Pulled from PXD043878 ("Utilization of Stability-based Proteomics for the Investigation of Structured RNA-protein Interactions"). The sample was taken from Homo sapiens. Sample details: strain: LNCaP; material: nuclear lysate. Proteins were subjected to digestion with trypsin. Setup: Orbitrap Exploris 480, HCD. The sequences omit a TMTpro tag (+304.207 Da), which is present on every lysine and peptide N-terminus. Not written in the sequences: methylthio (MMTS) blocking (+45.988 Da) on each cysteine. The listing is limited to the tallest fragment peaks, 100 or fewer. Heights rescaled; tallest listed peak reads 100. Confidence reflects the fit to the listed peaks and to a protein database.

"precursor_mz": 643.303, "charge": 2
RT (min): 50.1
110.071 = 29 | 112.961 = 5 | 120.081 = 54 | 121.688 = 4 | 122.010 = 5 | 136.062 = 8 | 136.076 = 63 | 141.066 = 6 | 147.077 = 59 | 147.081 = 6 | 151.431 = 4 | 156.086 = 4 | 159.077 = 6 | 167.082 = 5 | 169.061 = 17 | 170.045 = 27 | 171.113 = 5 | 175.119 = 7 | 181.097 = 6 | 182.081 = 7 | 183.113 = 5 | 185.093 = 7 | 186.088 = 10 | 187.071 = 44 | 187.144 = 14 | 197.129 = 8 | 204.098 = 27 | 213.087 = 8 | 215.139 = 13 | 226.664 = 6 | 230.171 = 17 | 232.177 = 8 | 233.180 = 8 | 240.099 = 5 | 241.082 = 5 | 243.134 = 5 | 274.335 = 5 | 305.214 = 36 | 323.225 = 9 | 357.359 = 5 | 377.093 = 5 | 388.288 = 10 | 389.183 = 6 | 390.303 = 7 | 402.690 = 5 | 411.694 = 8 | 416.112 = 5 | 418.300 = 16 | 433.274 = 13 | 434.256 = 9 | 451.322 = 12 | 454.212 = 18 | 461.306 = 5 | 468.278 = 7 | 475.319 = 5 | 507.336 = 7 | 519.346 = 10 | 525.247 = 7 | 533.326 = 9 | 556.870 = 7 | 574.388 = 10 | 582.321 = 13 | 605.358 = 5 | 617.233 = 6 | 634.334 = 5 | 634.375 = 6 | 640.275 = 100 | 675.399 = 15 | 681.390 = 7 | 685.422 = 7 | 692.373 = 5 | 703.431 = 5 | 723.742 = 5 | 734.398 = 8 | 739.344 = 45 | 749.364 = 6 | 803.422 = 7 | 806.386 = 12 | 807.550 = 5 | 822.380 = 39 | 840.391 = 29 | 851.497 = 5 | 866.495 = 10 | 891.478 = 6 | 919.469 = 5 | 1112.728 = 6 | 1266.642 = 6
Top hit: CADVTLEGQ
ID confidence: almost certain
Could also be: n/a
Chemical formula: C46[13C]7H89N11[15N]2O19S2
Share of listed intensity explained: 37%
Cleavages seen: 7 of 8
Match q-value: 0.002
Precursor neutral mass: 1284.591 Da
Termini: one end was not made by the enzyme
Order taken from the database: L6-E7
Fragment assignments: y1 (147.077); y2-H2O (186.088); y2-NH3 (187.071); y2 (204.098); whole tag (305.214); b1 (454.212); b2 (525.247); b3 (640.275); b4 (739.344); b5-H2O (822.380); b5 (840.391)